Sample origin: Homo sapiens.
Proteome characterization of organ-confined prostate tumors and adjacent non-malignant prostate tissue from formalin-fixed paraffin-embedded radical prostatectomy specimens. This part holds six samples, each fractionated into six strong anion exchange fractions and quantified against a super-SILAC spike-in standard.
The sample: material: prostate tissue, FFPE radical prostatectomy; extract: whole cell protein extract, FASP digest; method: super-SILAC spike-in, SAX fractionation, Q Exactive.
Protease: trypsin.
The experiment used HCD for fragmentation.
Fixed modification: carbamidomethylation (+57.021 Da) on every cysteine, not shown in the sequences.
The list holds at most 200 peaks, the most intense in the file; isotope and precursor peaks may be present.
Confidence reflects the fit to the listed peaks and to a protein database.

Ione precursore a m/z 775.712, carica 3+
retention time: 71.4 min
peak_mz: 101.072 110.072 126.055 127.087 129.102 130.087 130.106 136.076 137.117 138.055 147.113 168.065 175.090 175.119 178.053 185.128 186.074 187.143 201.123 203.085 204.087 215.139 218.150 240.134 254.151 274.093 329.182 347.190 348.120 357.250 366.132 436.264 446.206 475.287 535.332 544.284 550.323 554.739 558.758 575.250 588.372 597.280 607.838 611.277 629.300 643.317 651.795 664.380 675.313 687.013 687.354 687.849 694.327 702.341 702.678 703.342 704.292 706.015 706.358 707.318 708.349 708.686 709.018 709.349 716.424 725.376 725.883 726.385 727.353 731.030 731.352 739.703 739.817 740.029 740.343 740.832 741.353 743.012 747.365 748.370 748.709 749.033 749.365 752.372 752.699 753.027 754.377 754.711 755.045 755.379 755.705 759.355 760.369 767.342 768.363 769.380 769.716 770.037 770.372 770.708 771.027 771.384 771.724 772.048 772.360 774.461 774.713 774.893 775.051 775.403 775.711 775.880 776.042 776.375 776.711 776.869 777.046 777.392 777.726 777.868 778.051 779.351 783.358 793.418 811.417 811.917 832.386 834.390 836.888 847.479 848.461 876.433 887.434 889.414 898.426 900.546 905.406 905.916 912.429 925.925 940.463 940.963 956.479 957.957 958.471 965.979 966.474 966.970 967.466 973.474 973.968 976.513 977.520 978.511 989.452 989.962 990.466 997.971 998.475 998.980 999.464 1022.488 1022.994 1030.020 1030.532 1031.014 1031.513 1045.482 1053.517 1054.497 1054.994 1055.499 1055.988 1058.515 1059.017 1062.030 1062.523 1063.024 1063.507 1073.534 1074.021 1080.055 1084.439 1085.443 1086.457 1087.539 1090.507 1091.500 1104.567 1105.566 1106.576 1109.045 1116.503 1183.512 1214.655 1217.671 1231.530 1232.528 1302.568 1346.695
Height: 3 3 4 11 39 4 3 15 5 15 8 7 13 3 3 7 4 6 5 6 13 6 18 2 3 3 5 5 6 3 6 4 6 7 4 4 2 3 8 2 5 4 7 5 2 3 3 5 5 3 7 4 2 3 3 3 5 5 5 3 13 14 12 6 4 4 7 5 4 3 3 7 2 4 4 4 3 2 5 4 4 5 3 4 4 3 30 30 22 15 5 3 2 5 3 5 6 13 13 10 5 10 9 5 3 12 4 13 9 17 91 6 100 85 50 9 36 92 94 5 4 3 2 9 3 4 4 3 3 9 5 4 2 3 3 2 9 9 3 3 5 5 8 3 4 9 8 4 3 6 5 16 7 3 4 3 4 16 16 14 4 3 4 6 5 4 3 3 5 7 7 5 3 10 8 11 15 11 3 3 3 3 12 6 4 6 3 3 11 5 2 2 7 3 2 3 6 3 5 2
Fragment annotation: y(1)+ at 147.113, y(2)+ at 218.150, y(3)+ at 347.190, y(4)+ at 475.287, y(5)+ at 588.372, y(6)+ at 716.424, y(7)+ at 847.479, y(8)+ at 976.513, y(9)+ at 1104.567, y(10)+ at 1217.671, y(11)+ at 1346.695, y(12)++ at 747.365, y(13)++ at 811.417, y(15)++ at 940.463, y(16)++ at 997.971, y(17)++ at 1062.030, y(17)+++ at 708.349, b(2)+ at 203.085, b(4)+ at 446.206, b(5)+ at 575.250, b(6)+ at 704.292, b(7)+ at 832.386, b(9)++ at 554.739, b(10)++ at 611.277, b(11)++ at 675.313, b(15)++ at 925.925, b(17)++ at 1054.497, y(1)-H2O+ at 129.102, y(1)-NH3+ at 130.087, y(2)-NH3+ at 201.123, y(3)-H2O+ at 329.182, y(9)-NH3+ at 1087.539, y(9)-NH3++ at 544.284, y(16)-CH4SO++ at 965.979, y(16)-NH3++ at 989.452, y(17)-CH4SO++ at 1030.020, y(17)-NH3++ at 1053.517, b(17)-H2O++ at 1045.482, a(2)+ at 175.090, prec-CH4SO+++ at 754.377, prec-NH3+++ at 770.037, prec+++ at 775.711, imm Q at 101.072, y(1)-H2O+ isotope at 130.106, y(17)+++ isotope at 708.686, y(17)+++ 2nd isotope at 709.018, y(17)+++ 3rd isotope at 709.349, prec-CH4SO+++ isotope at 754.711, prec-CH4SO+++ 2nd isotope at 755.045, prec-CH4SO+++ 3rd isotope at 755.379, prec-NH3+++ isotope at 770.372, prec-NH3+++ 2nd isotope at 770.708, prec+++ isotope at 776.042, prec+++ 2nd isotope at 776.375, prec+++ 3rd isotope at 776.711, y(13)++ isotope at 811.917, y(15)++ isotope at 940.963, y(16)-CH4SO++ isotope at 966.474, y(16)-CH4SO++ 2nd isotope at 966.970, y(16)-CH4SO++ 3rd isotope at 967.466, y(8)+ isotope at 977.520, y(16)-NH3++ isotope at 989.962, y(16)-NH3++ 2nd isotope at 990.466, y(16)++ isotope at 998.475, y(16)++ 2nd isotope at 998.980, b(17)++ isotope at 1054.994, b(17)++ 2nd isotope at 1055.499, y(17)++ isotope at 1062.523, y(17)++ 2nd isotope at 1063.024, y(9)+ isotope at 1105.566, y(9)+ 2nd isotope at 1106.576
Peptide: AMKDEEKM[+15.9949]ELQEMQLKEAK
Confidence: 0.50
Close rivals: AMKDEEKM[+15.9949]EIQEMQLKEAK (confidence 0.50)
The sequence fits with Ile and with Leu.
Measured neutral mass: 2324.114 Da